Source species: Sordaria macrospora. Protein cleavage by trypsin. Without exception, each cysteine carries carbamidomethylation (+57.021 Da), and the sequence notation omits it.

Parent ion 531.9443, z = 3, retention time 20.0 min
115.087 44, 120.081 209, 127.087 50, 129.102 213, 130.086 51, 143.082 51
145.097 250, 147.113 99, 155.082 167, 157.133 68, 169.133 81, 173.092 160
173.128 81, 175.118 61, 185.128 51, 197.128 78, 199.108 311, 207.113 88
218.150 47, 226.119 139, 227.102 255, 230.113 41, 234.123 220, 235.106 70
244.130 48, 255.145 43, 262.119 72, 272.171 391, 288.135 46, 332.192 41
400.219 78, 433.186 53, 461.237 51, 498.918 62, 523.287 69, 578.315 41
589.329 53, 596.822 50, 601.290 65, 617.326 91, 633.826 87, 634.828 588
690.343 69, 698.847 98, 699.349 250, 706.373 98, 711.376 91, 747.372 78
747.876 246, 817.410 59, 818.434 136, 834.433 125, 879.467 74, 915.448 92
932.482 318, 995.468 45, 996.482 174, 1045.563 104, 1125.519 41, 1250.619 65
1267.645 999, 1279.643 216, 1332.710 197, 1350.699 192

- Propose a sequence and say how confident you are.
  1. ATAASFLNTQKENAK (prob. 99%)

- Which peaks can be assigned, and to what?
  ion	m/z
y8	932.482
a2	145.097
y11	1279.643
y1-18	129.102
immonium F	120.081
y12-18	1332.710
y12	1350.699
b2-18	155.082
b2	173.092
b3-18	226.119
y7	818.434
y9	1045.563
y1	147.113
y8-17	915.448
y13^2	711.376
y9^2	523.287
y5	589.329
y1-17	130.086
y4	461.237
y10^2	596.822
b3	244.130
y2	218.150
y3	332.192
internal-AAS	230.113

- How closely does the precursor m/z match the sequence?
  From the calculated m/z, 531.9459, an error of -3.0 ppm follows.

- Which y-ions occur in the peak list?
  y1, y2, y3, y4, y5, y7, y8, y9, y10, y11, y12 and y13.

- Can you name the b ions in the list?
  b2 and b3.

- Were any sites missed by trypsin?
  1 missed, following K11.